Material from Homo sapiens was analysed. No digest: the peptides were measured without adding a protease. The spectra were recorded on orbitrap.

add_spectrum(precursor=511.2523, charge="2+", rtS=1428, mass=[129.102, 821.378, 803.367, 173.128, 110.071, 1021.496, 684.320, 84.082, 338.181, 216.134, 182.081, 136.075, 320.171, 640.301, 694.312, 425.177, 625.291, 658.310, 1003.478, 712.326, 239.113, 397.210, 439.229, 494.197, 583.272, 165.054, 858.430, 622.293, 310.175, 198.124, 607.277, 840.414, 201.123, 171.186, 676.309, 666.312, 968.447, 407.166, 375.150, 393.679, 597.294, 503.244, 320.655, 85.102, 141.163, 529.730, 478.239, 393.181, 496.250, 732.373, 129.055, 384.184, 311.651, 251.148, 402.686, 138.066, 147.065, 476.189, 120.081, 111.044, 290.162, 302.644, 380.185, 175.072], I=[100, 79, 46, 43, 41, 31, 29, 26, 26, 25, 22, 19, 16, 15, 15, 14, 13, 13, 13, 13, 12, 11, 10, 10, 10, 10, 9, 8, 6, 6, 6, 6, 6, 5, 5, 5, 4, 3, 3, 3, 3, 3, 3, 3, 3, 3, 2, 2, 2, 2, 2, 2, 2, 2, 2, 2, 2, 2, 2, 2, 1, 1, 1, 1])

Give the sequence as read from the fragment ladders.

Precursor m/z 511.2523 at 2+ works out to 1020.490 Da neutral mass.

Take water plus a proton (19.018) as the start and read the y series from the C-terminus:
y1 182.081: +163.063 = Y
y2 310.175: +128.094 = K
y3 397.210: +87.035 = S
y ion 583.272: +186.062 = a gap (could be W, or A + D, or E + G, in either order)
y ion 684.320: +101.048 = T
y ion 821.378: +137.058 = H
What is left from the last y ion to MH+: 200.12 = a gap (could be L/I + S, or T + V, in either order)

In the b series, reading runs from the N-terminus and begins at a proton (1.007):
b2 201.123: +200.116 = a gap (could be L/I + S, or T + V, in either order)
b3 338.181: +137.058 = H
b4 439.229: +101.048 = T
b5 496.250: +57.021 = G
b6 625.291: +129.041 = E
b7 712.326: +87.035 = S
b8 840.414: +128.088 = K
From the last b ion up to MH+ less water: 163.07 = Y

Putting the steps together: [200.116 Da]HTGESKY. This is not a full sequence.

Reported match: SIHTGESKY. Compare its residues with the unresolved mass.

SI accounts for the 200.116 gap (calc. 200.116).
Calculated mass 1020.488 Da; observed 1020.490 Da.

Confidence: 0.99
Peaks accounted for:
Imm-K-NH3: 84.082
Imm-H: 110.071
Imm-Y: 136.075
a2: 173.128
y1: 182.081
internal-SK-H2O: 198.124
b2: 201.123
internal-SK: 216.134
internal-HT: 239.113
internal-IH: 251.148
y2: 310.175
b3-H2O: 320.171
b3: 338.181
internal-TGES: 375.150
y3-NH3: 380.185
y3: 397.210
internal-HTGE: 425.177
b4: 439.229
b5-H2O: 478.239
b5: 496.250
y5: 583.272
a6: 597.294
b6-H2O: 607.277
b6: 625.291
y6-H2O: 666.312
y6: 684.320
b7-H2O: 694.312
b7: 712.326
y7-H2O: 803.367
y7: 821.378
b8: 840.414
prec: 1021.496